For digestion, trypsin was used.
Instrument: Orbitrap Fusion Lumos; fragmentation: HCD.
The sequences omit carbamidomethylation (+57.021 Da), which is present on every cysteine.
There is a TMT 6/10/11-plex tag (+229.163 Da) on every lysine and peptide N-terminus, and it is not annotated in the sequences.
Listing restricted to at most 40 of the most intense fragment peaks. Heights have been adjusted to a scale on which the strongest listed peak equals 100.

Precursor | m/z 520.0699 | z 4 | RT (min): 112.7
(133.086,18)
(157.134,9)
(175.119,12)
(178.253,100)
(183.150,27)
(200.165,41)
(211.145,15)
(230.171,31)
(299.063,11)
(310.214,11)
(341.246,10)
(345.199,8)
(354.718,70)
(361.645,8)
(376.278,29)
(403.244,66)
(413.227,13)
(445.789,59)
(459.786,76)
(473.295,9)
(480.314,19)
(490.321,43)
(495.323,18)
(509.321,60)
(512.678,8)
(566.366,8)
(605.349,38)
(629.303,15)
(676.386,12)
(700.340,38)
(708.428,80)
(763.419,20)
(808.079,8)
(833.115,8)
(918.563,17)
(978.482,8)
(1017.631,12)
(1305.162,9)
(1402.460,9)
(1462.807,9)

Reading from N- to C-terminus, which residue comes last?
Lysine (K).

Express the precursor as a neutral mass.
2076.250 Da, where the mass equals 4 times (m/z − 1.00728).

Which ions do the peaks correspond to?
183.150: internal PL-CO; 211.145: internal PL; 230.171: tag ion; 310.214: internal PLV; 354.718: b4++; 376.278: y1; 403.244: b5++; 459.786: b6++; 473.295: y2-NH3; 480.314: b2; 490.321: y2; 509.321: b7++; 605.349: y3; 676.386: y4; 708.428: b4; 763.419: y5; 918.563: b6; 1017.631: b7

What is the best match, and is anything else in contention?
IHLDPLVLALSADNK
Estimated confidence: 0.99

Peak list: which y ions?
y1, y2, y3, y4 and y5.

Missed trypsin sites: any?
No missed sites.

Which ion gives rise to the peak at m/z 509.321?
What appears at m/z 509.321 is b7++, namely the first 7 residues (IHLDPLV), charge 2+.

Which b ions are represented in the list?
b2, b4, b5, b6 and b7.